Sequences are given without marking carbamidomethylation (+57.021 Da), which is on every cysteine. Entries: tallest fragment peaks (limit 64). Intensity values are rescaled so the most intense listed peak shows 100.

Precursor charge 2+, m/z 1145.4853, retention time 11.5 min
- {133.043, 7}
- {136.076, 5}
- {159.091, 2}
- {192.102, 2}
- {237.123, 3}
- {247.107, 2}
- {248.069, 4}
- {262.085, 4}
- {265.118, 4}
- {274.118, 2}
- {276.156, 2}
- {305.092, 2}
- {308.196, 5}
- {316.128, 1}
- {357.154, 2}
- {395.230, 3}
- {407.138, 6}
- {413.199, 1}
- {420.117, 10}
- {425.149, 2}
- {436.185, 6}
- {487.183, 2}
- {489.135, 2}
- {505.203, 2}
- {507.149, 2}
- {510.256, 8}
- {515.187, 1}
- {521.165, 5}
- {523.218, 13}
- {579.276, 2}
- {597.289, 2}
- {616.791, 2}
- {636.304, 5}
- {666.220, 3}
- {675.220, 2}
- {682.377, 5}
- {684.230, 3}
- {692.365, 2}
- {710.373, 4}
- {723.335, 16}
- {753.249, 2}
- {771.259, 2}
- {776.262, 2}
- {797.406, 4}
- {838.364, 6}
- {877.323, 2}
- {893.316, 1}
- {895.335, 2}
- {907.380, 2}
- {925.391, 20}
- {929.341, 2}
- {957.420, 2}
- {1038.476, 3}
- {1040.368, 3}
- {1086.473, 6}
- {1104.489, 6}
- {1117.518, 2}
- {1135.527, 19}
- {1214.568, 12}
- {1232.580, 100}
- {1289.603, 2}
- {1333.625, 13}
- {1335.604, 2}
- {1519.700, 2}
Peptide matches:
1. YTCSGDSWTPPISDSLSCEK, probability 99%
Mods: only the fixed ones
Precursor mass error: -0.2 ppm
Cleavages seen: 15 of 19
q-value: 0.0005
Neutral mass: 2288.956 Da
Order not shown by the fragments: Y1-T2, S4-D6, E19-K20
Peak labels:
| m/z | ion |
|---|---|
| 1232.580 | y11 |
| 925.391 | y8 |
| 1135.527 | y10 |
| 723.335 | y6 |
| 523.218 | y4 |
| 1333.625 | y12 |
| 1214.568 | y11-H2O |
| 420.117 | int CSGD |
| 510.256 | int PPISD |
| 133.043 | C(cam) immonium |
| 436.185 | y3 |
| 407.138 | b3-H2O |
| 838.364 | y7 |
| 136.076 | Y immonium |
| 636.304 | y5 |
| 308.196 | int PPI |
| 248.069 | int CS |
| 265.118 | b2 |
| 262.085 | int TC |
| 684.230 | b6 |
| 1040.368 | b9-H2O |
| 1038.476 | y9 |
| 237.123 | a2 |
| 666.220 | b6-H2O |
| 395.230 | int PPIS |
| 597.289 | int PPISDS |
| 1117.518 | y10-H2O |
| 1519.700 | y13 |
| 159.091 | W immonium |
| 305.092 | int CSG |
| 907.380 | y8-H2O |
| 425.149 | b3 |
| 616.791 | y11++ |
| 753.249 | b7-H2O |
| 274.118 | int SW |
| 505.203 | y4-H2O |
| 771.259 | b7 |
| 276.156 | y2 |
| 247.107 | b2-H2O |
| 413.199 | int PISD |

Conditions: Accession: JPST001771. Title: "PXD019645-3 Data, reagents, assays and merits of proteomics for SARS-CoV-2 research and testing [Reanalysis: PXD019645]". Experimental condition: material: cells. Peptides were produced with trypsin as the protease. The experiment used Orbitrap Fusion Lumos as its mass spectrometer.